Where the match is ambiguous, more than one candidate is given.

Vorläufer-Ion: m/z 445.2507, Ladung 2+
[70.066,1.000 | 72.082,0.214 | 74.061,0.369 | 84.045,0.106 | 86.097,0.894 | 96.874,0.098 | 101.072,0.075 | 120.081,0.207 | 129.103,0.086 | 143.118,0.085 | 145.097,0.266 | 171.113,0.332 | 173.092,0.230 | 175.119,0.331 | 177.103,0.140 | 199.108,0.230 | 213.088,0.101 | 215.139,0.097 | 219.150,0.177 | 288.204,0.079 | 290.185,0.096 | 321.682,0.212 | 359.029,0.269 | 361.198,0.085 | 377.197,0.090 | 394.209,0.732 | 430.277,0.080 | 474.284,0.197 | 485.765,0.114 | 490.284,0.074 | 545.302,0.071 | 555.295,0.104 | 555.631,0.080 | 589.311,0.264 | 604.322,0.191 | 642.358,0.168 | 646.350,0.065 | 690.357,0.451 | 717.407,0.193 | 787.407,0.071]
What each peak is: y1 175.119, y3 377.197, y4 490.284, y5 604.322, y6 717.407, b2 173.092, a1 74.061, a2 145.097, imm(L/I) 86.097
First choice: TALNLAMR
Match probability: 99%
Close rivals: none in contention
Monoisotopic mass: 888.4851 Da
Mass error: +1.9 ppm
Share of listed intensity explained: 30%
Backbone bonds with an ion: 5 of 7
Observed mass: 888.487 Da

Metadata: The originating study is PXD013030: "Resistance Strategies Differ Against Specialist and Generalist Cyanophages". Recorded for this sample: organism: Synechococcus; treatment: cyanophage infection. The digestion used trypsin. The measurements used Q Exactive as the mass spectrometer and HCD for fragmentation.